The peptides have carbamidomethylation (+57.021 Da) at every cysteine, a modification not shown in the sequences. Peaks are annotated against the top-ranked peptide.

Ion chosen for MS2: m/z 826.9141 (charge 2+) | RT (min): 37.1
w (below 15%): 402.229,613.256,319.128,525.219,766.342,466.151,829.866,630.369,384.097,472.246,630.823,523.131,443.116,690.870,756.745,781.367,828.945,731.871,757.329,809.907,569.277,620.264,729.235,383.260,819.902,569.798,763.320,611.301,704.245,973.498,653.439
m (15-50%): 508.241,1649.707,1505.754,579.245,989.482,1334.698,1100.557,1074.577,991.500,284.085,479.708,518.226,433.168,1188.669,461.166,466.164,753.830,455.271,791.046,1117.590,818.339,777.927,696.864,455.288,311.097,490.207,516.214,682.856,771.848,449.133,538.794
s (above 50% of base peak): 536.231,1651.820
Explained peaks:
- 319.128: y3 +GNE
- 466.164: y4 +M(ox)
- 579.245: y5 +L
- 989.482: y9
- 1117.590: y10 +K
- 536.231: b5
- 1074.577: b10
- 1334.698: b12 +LM(ox)
- 1505.754: b14 +GN
- 449.133: y4-NH3
- 1100.557: y10-NH3
- 518.226: b5-H2O
- 472.246: b9-H2O²⁺
- 508.241: a5
Plausible peptides:
#1 SADYVKPSLILM(ox)GNE | 60%
Measured neutral mass: 1651.814 Da

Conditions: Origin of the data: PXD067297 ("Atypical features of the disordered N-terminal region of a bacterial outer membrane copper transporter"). The material is from Caulobacter vibrioides NA1000. Sample conditions: strain: NA1000; medium: PYE. Digestion of the proteins employed trypsin. Mass spectrometer used: timsTOF Pro.